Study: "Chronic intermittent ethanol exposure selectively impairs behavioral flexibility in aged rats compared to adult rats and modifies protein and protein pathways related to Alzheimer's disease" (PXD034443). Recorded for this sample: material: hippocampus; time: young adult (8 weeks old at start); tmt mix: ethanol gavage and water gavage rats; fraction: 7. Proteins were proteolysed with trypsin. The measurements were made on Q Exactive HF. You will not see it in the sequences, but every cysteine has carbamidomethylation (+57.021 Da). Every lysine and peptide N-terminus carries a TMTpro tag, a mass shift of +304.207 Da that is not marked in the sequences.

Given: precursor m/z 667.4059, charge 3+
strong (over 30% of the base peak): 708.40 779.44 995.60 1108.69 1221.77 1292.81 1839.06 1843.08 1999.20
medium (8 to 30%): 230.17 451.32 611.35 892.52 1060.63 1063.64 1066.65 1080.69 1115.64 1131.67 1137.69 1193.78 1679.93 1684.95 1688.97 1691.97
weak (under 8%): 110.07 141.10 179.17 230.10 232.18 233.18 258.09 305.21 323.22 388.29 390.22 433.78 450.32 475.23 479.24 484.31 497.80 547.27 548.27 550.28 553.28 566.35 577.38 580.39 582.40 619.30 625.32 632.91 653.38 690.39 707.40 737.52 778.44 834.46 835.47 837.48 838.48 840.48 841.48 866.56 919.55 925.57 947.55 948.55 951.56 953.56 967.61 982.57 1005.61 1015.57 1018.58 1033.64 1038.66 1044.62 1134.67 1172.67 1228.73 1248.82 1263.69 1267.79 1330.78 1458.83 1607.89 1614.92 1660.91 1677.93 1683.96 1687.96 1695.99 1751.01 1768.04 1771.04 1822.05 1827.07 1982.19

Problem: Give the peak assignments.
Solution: int. PC-28 (230.10), int. PC (258.09), whole tag (305.21), y4(2+) (390.22), b2(2+) (433.78), y1 (451.32), y2 (611.35), y3-18 (690.39), y3 (708.40), b1 (737.52), y4 (779.44), b2 (866.56), y5 (892.52), a3 (967.61), b3 (995.60), y6 (1005.61), a4 (1080.69), b4 (1108.69), a5 (1193.78), b5 (1221.77), y8 (1263.69), b6 (1292.81)

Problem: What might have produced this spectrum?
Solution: KEEIIAPCK, 0.99

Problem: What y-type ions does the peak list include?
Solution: y1, y2, y3, y4, y5, y6 and y8.

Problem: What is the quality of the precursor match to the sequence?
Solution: Calculated m/z: 667.4059; error: +0.1 ppm.

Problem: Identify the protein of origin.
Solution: Rho-associated protein kinase 2 (Rock2, Q62868), residues 1308 to 1316.